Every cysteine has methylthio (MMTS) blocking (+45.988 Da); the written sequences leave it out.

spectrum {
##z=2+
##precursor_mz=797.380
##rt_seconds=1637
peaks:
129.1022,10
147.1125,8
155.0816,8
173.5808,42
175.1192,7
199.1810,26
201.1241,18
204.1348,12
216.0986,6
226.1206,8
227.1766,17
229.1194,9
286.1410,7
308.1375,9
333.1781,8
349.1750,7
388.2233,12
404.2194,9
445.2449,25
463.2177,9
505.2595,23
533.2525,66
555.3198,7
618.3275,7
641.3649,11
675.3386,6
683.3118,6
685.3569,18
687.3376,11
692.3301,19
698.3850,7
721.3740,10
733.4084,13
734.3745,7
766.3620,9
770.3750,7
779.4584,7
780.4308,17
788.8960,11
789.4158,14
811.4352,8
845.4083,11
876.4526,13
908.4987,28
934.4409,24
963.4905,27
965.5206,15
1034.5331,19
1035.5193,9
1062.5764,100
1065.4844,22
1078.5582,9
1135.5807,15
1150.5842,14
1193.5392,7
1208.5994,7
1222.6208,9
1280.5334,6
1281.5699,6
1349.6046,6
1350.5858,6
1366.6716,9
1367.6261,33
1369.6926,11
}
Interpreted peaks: 129.1022 [y1-H2O], 147.1125 [y1], 199.1810 [a2], 227.1766 [b2], 349.1750 [y3], 463.2177 [y4], 692.3301 [y6], 934.4409 [y8], 1065.4844 [y9], 1193.5392 [y10], 1280.5334 [y11], 1349.6046 [y12-H2O], 1350.5858 [y12-NH3]
Call: ILSSQMNQTQNSDK (90%)
Modified residues: none
Molecular formula: C63H108N20O26S
Calculated mass: 1592.7464 Da
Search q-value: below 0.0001
Protein match: Guanylate-binding protein 7 (Gbp7, Q91Z40)
Residues: 621-634
Organism: Mus musculus
Measured neutral mass: 1592.745 Da
Order taken from the database: N7-Q8, T9-Q10, S12-D13

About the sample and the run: Sample organism: Mus musculus. Sample conditions: material: lacrimal gland; strain: NOR/LtJ (NOD-derived); health: Sjögren's disease model (dry eye); time: 38 weeks of age; extract: urea lysate, S-Trap tryptic digest. Protease for the digest: trypsin. Acquisition: HCD on Orbitrap Fusion ETD.